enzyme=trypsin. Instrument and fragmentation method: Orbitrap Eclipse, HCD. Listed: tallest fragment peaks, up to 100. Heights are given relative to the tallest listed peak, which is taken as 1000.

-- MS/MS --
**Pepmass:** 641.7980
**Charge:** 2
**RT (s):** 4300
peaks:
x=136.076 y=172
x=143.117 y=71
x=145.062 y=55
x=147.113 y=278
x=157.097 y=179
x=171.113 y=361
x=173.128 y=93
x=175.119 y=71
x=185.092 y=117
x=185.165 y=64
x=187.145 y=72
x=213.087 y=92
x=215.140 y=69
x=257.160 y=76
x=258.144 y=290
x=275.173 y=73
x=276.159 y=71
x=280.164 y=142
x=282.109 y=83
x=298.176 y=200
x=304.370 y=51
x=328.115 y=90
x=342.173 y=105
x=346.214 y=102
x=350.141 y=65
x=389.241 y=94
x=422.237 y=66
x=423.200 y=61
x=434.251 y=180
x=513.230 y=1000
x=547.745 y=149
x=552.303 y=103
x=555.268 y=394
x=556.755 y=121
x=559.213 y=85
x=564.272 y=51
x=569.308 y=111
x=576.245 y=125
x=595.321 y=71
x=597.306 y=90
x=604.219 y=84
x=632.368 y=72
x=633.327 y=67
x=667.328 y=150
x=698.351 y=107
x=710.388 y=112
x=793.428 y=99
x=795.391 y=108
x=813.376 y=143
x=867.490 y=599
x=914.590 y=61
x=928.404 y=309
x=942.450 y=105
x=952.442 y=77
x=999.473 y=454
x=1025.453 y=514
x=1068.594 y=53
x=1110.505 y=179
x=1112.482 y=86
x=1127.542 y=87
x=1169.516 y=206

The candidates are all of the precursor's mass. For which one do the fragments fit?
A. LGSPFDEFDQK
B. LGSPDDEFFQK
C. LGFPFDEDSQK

Answer: B

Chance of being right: 99%
Marked peaks:
y1: 147.113
y2: 275.173
y3: 422.237
y4: 569.308
y5: 698.351
y6: 813.376
y7: 928.404
y8: 1025.453
y8++: 513.230
y9: 1112.482
y9++: 556.755
y10: 1169.516
b2: 171.113
b3: 258.144
y2-H2O: 257.160
y9-H2O++: 547.745
y10-H2O++: 576.245
a2: 143.117
internal-GS: 145.062
internal-SP-CO: 157.097
internal-SP: 185.092
internal-PD: 213.087
internal-PDD: 328.115
internal-FFQ: 423.200